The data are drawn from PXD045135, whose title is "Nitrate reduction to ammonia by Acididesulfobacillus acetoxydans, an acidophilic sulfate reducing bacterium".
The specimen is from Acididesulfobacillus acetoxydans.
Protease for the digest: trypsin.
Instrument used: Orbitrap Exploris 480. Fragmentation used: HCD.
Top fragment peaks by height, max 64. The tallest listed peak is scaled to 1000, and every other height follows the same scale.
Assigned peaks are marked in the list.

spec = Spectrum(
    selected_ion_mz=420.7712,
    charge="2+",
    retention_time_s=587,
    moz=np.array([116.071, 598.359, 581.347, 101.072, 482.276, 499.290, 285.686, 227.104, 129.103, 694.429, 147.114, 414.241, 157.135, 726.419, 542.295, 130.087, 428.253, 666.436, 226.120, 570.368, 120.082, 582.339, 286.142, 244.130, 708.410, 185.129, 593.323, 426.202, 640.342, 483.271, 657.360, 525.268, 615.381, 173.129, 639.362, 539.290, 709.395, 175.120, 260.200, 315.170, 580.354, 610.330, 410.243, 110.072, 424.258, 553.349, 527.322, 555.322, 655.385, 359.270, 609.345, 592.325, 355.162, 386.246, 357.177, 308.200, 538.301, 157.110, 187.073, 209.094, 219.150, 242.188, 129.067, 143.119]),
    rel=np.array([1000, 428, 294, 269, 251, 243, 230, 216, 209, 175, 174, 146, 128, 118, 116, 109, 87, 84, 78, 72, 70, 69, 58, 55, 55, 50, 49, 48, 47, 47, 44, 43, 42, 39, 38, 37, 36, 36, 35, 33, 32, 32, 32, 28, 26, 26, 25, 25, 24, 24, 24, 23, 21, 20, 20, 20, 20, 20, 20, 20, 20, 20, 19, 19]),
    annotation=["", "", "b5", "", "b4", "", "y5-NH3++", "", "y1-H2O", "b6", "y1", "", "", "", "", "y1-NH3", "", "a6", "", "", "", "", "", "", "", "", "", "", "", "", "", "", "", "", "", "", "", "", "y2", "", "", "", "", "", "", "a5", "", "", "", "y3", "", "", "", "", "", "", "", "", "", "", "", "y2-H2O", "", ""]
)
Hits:
1) RPIDVIK - 0.75
Probable co-eluting peptide: ALKDAVQP (2+), giving y1 116.071, b2 185.129, y2 244.130, y4 414.241, b4 428.253, b5 499.290, b6 598.359, y6 657.360, b7 726.419